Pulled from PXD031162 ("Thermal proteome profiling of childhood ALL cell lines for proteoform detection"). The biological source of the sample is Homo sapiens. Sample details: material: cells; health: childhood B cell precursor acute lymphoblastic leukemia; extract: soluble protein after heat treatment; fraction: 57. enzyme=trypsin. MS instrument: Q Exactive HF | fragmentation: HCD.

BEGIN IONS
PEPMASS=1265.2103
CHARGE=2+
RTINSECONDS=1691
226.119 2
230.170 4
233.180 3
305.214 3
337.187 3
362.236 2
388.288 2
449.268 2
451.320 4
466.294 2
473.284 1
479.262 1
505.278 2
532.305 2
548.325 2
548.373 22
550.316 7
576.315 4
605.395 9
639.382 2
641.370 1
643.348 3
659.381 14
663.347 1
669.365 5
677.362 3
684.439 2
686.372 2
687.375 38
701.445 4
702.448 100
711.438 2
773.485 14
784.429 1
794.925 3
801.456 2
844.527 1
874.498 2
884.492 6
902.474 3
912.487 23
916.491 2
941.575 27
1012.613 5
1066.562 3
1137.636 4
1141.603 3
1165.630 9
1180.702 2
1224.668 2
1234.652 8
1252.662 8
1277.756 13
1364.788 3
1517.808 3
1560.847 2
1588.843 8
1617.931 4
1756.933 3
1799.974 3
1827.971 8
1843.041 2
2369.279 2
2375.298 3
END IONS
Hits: {"(+304.21)-GSTHPQPGVSPPAAPAAPGPK(+304.21)": "99%"}
Modified residues: a TMTpro tag on the N-terminus and a TMTpro tag on K21 | Share of listed intensity explained: 88% | Backbone bonds with an ion: 18 of 20 | Taxon: Homo sapiens
Matched peaks: 702.45 = y4, 687.38 = b4, 941.58 = y7, 912.49 = b6, 548.37 = y2, 773.49 = y5, 659.38 = a4, 1277.76 = y11, 1165.63 = b9, 605.40 = y3, 1252.66 = b10, 1234.65 = b10-H2O, 1588.84 = b14, 1827.97 = b17, 550.32 = b3, 884.49 = a6, 669.37 = b4-H2O, 1012.61 = y8, 1137.64 = a9, 1617.93 = y15, 451.32 = y1, 794.93 = b14++, 1066.56 = b8, 305.21 = tag ion, 1756.93 = b16, 337.19 = internal-PPAA, 1517.81 = b13, 1364.79 = y12, 1799.97 = a17, 449.27 = b2, 1180.70 = y10, 1560.85 = a14, 1843.04 = y17, 639.38 = y11++, 226.12 = internal-PQ, 362.24 = b1, 532.31 = b3-H2O, 1224.67 = a10, 505.28 = internal-PPAAPA, 684.44 = y4-H2O, 784.43 = b5, 844.53 = y6, 479.26 = internal-PQPGV